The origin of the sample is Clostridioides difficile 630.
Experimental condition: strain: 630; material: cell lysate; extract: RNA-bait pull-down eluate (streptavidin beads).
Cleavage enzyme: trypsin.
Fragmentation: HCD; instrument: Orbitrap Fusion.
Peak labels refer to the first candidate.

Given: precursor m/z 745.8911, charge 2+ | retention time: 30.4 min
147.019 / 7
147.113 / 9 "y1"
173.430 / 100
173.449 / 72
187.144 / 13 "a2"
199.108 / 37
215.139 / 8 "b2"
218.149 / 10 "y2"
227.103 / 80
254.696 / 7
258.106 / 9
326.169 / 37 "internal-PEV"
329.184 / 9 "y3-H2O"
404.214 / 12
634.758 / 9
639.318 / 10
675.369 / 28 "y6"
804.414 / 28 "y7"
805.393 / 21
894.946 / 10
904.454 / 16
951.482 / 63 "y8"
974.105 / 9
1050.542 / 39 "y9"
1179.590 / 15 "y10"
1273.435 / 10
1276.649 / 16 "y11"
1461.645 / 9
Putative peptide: ITPEVFESIQEAK
Confidence: 0.99
Calculated mass: 1489.7664 Da; Matched intensity: 40%; Protein: Hydrolase, HAD superfamily, subfamily IIB (CD630_23590, Q185N0); Organism: Clostridioides difficile; Neutral mass: 1489.768 Da; Stretches of unproven order: I1-T2, S8-E11